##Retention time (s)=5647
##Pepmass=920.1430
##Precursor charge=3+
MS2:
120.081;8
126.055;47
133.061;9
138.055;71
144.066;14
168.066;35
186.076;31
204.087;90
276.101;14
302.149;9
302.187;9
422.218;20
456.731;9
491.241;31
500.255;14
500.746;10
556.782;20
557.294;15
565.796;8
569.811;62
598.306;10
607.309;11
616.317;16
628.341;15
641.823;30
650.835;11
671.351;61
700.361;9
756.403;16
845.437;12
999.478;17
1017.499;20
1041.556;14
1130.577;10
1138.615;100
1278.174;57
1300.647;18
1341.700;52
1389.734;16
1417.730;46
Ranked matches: no reliable match
Precursor neutral mass: 2757.407 Da

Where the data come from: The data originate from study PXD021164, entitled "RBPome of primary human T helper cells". Species sampled: Homo sapiens. The sample: material: CD4+ T helper cells (TH0 culture); treatment: UV crosslinking; extract: oligo-dT RNA interactome capture eluate, RNase treated. Proteins were proteolysed with trypsin. Spectra from Q Exactive HF, fragmentation method HCD.